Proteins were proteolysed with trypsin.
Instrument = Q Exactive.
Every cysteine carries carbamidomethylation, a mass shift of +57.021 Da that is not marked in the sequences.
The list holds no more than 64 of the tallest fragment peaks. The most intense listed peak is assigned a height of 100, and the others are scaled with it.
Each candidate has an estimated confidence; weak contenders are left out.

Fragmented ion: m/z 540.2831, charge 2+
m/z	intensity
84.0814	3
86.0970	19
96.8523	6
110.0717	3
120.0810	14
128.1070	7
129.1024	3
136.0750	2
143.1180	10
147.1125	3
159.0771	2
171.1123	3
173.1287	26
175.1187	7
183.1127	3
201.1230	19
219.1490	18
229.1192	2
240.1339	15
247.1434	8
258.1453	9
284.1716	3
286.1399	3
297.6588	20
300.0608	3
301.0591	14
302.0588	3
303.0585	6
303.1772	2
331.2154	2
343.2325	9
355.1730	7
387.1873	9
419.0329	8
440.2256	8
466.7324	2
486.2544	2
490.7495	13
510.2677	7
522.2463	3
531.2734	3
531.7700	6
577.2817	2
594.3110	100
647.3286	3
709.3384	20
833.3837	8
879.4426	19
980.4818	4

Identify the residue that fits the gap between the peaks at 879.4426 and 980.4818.
The difference is 101.0392, which corresponds to threonine (T), residue mass 101.0477.

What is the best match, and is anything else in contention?
VTGIDPGHQR
Match confidence: secure, 99%

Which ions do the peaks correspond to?
Imm-L/I 86.0970, Imm-H 110.0717, int(GI-CO) 143.1180, int(TG) 159.0771, int(GI) 171.1123, a2 173.1287, y1 175.1187, b2-H2O 183.1127, b2 201.1230, int(ID) 229.1192, b3-H2O 240.1339, b3 258.1453, int(GID) 286.1399, y5 2+ 297.6588, y2 303.1772, y6 2+ 355.1730, int(TGID) 387.1873, y8 2+ 440.2256, b5 486.2544, y9 2+ 490.7495, precursor-H2O 2+ 531.2734, precursor-NH3 2+ 531.7700, y5-NH3 577.2817, y5 594.3110, y6 709.3384, y8 879.4426, y9 980.4818

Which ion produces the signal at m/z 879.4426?
m/z 879.4426 is labelled y8, which refers to the last 8 residues (GIDPGHQR), charge 1+.

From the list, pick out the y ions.
y1, y2, y5, y6, y8 and y9.

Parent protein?
Rubredoxin-NAD(+) reductase (alkT, Q9HTK9), residues 83 to 92.